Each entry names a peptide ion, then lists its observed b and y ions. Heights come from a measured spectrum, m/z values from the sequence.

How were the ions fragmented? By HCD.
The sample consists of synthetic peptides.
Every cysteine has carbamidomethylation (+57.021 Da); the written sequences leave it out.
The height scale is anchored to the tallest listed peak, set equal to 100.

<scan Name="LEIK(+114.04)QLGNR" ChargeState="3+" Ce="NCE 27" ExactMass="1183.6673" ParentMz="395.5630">
<productMz>175.12 243.13 289.16 299.68 346.18 415.24 459.27 471.78 536.30 587.33 598.36 726.41 829.46</productMz>
<rel>26.0 51.0 7.0 9.0 100.0 18.0 63.0 22.0 5.0 42.0 6.0 6.0 13.0</rel>
<ion>"y1" "b2" "y2" "b4^2" "y3" "y6^2" "y4" "y7^2" "y8^2" "y5" "b4" "b5" "y6"</ion>
</scan>

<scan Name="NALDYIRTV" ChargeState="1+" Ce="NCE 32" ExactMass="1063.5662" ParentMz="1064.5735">
<productMz>186.09 299.17 375.24 414.20 577.26 651.38 690.35 766.41 846.45 947.49</productMz>
<rel>7.0 8.0 7.0 24.0 18.0 100.0 5.0 5.0 21.0 7.0</rel>
<ion>"b2" "b3" "y3" "b4" "b5" "y5" "b6" "y6" "b7" "b8"</ion>
</scan>

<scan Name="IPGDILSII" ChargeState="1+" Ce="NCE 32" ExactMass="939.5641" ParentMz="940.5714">
<productMz>211.14 245.19 268.17 332.22 383.19 496.28 609.36 696.39 809.48 827.49</productMz>
<rel>6.0 2.0 2.0 1.0 100.0 71.0 9.0 12.0 7.0 8.0</rel>
<ion>"b2" "y2" "b3" "y3" "b4" "b5" "b6" "b7" "b8" "y8"</ion>
</scan>

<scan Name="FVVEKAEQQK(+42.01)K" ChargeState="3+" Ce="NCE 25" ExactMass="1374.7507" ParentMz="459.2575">
<productMz>147.11 247.14 317.22 451.26 515.78 565.31 573.34 614.85 702.38 773.42 901.51</productMz>
<rel>1.0 10.0 1.0 10.0 10.0 100.0 2.0 18.0 2.0 6.0 3.0</rel>
<ion>"y1" "b2" "y2" "y7^2" "y8^2" "y9^2" "y4" "y10^2" "y5" "y6" "y7"</ion>
</scan>

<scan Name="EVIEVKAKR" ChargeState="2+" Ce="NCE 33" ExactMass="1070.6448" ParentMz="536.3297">
<productMz>175.12 229.12 251.68 301.21 303.21 342.20 365.73 374.25 422.27 471.24 471.81 502.35 570.31 601.41 730.46 769.45 843.54 897.54 942.61</productMz>
<rel>26.0 51.0 2.0 12.0 7.0 13.0 11.0 25.0 70.0 10.0 15.0 54.0 1.0 68.0 100.0 2.0 81.0 2.0 2.0</rel>
<ion>"y1" "b2" "y4^2" "y5^2" "y2" "b3" "y6^2" "y3" "y7^2" "b4" "y8^2" "y4" "b5" "y5" "y6" "b7" "y7" "b8" "y8"</ion>
</scan>

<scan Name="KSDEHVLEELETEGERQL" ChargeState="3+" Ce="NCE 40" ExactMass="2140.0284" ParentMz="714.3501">
<productMz>132.10 260.16 299.14 331.16 348.67 405.21 416.26 460.20 469.73 534.25 545.30 597.26 602.33 696.33 731.37 809.42 832.42 938.46 961.46 963.46 1067.50 1074.54 1180.58</productMz>
<rel>7.0 6.0 28.0 8.0 25.0 9.0 29.0 12.0 23.0 20.0 10.0 100.0 96.0 56.0 45.0 18.0 78.0 17.0 43.0 6.0 16.0 12.0 4.0</rel>
<ion>"y1" "y2" "b5^2" "b3" "b6^2" "b7^2" "y3" "b4" "b8^2" "b9^2" "y4" "b5" "y5" "b6" "y6" "b7" "y7" "b8" "y8" "y16^2" "b9" "y9" "b10"</ion>
</scan>

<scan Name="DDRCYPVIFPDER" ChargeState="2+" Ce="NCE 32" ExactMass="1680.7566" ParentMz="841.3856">
<productMz>175.12 304.16 387.16 516.24 663.31 710.26 726.36 783.87 906.38 972.51 1019.46 1135.58 1166.53 1263.58 1295.61 1378.61 1507.65</productMz>
<rel>19.0 100.0 5.0 6.0 7.0 4.0 28.0 51.0 4.0 17.0 6.0 4.0 8.0 8.0 4.0 49.0 3.0</rel>
<ion>"y1" "y2" "b3" "y4" "y5" "b5" "y11^2" "y12^2" "b7" "y8" "b8" "y9" "b9" "b10" "y10" "b11" "b12"</ion>
</scan>

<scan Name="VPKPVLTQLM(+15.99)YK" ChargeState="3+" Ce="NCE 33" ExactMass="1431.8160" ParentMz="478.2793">
<productMz>147.11 197.13 310.18 325.22 400.20 422.28 457.21 521.34 554.81 570.30 618.85 634.43 667.38 698.35 799.40 863.53 912.49 1011.55 1108.61</productMz>
<rel>23.0 45.0 34.0 16.0 4.0 10.0 42.0 43.0 34.0 86.0 19.0 26.0 14.0 45.0 76.0 4.0 40.0 4.0 100.0</rel>
<ion>"y1" "b2" "y2" "b3" "y6^2" "b4" "y3" "b5" "y9^2" "y4" "y10^2" "b6" "y11^2" "y5" "y6" "b8" "y7" "y8" "y9"</ion>
</scan>

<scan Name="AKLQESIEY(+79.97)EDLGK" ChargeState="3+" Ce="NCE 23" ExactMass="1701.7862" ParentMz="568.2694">
<productMz>147.11 204.13 317.22 329.18 432.25 467.18 523.73 561.29 657.36 770.44 804.32 899.48 933.36 1046.44</productMz>
<rel>11.0 12.0 13.0 16.0 16.0 42.0 37.0 33.0 57.0 62.0 74.0 16.0 100.0 11.0</rel>
<ion>"y1" "y2" "y3" "b6^2" "y4" "y7^2" "y8^2" "y5" "b6" "b7" "y6" "b8" "y7" "y8"</ion>
</scan>

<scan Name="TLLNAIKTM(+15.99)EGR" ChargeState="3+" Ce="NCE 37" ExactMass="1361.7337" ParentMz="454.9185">
<productMz>175.12 215.14 232.14 328.22 361.18 369.18 425.73 461.24 508.22 518.27 566.31 574.81 609.27 737.36 850.45 921.48</productMz>
<rel>16.1 100.0 61.3 3.2 19.4 43.6 17.7 16.1 19.4 30.6 3.2 19.4 100.0 91.9 24.2 12.9</rel>
<ion>"y1" "b2" "y2" "b3" "y3" "y6^2" "y7^2" "y8^2" "y4" "y9^2" "b10^2" "y10^2" "y5" "y6" "y7" "y8"</ion>
</scan>

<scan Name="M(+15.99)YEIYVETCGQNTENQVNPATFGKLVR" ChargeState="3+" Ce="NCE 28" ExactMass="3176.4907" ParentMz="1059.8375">
<productMz>175.12 274.19 311.11 387.27 440.15 494.80 515.37 551.82 553.23 572.39 716.30 719.46 815.36 820.50 891.54 894.47 944.41 987.01 988.59 1067.03 1102.64 1117.55 1201.71 1262.51 1313.14 1329.76 1369.68 1434.20 1443.81 1515.73 1673.90 1787.94</productMz>
<rel>20.0 7.3 80.0 9.1 100.0 9.1 3.6 5.5 27.3 20.0 7.3 14.6 5.5 14.6 3.6 1.8 1.8 7.3 60.0 10.9 43.6 14.6 12.7 1.8 18.2 5.5 7.3 5.5 9.1 1.8 3.6 3.6</rel>
<ion>"y1" "y2" "b2" "y3" "b3" "y9^2" "y4" "y10^2" "b4" "y5" "b5" "y6" "b6" "y7" "y8" "y16^2" "b7" "y18^2" "y9" "y19^2" "y10" "y20^2" "y11" "b10" "y23^2" "y12" "y24^2" "y25^2" "y13" "y26^2" "y15" "y16"</ion>
</scan>

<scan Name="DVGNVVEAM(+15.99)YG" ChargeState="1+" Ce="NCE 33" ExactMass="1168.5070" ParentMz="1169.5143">
<productMz>215.10 239.10 272.12 386.17 457.18 485.24 584.30 713.35 784.38 931.42</productMz>
<rel>26.0 8.0 10.0 56.0 10.0 100.0 18.0 8.0 14.0 4.0</rel>
<ion>"b2" "y2" "b3" "b4" "y4" "b5" "b6" "b7" "b8" "b9"</ion>
</scan>

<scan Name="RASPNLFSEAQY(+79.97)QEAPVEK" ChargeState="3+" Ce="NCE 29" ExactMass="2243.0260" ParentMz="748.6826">
<productMz>147.11 276.16 320.18 393.72 437.23 472.28 526.27 543.31 586.26 621.77 639.36 672.36 722.82 786.43 800.41 851.37 873.46 1002.50 1043.44 1073.54 1171.50 1201.60 1242.54 1458.61</productMz>
<rel>13.0 21.0 14.0 12.0 15.0 100.0 33.0 32.0 16.0 20.0 79.0 24.0 15.0 55.0 22.0 7.0 22.0 59.0 58.0 34.0 19.0 18.0 19.0 4.0</rel>
<ion>"y1" "y2" "b6^2" "b7^2" "b8^2" "y4" "b5" "y5" "y9^2" "y10^2" "b6" "y6" "b12^2" "b7" "y7" "b14^2" "b8" "b9" "y8" "b10" "y9" "b11" "y10" "y12"</ion>
</scan>

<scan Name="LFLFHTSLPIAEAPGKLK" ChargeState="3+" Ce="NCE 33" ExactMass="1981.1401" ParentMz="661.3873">
<productMz>147.11 260.20 261.16 271.69 307.21 374.24 388.29 407.25 423.73 445.31 480.27 512.31 528.80 542.37 585.34 613.40 620.86 658.37 685.38 731.42 742.45 759.42 813.48 846.45 861.50 861.98 926.57 935.04 959.53 1023.62 1056.59 1169.67 1223.74 1240.71 1324.78 1369.75</productMz>
<rel>4.0 6.0 21.0 14.0 4.0 4.0 5.0 3.0 3.0 6.0 3.0 16.0 18.0 100.0 1.0 40.0 1.0 8.0 2.0 5.0 30.0 10.0 80.0 22.0 3.0 3.0 18.0 1.0 53.0 20.0 4.0 6.0 3.0 3.0 3.0 1.0</rel>
<ion>"y1" "y2" "b2" "y5^2" "y6^2" "b3" "y3" "y8^2" "b7^2" "y4" "b8^2" "y10^2" "b9^2" "y5" "b10^2" "y6" "b11^2" "b5" "b12^2" "y14^2" "y7" "b6" "y8" "b7" "y16^2" "b16^2" "y9" "y17^2" "b8" "y10" "b9" "b10" "y12" "b11" "y13" "b12"</ion>
</scan>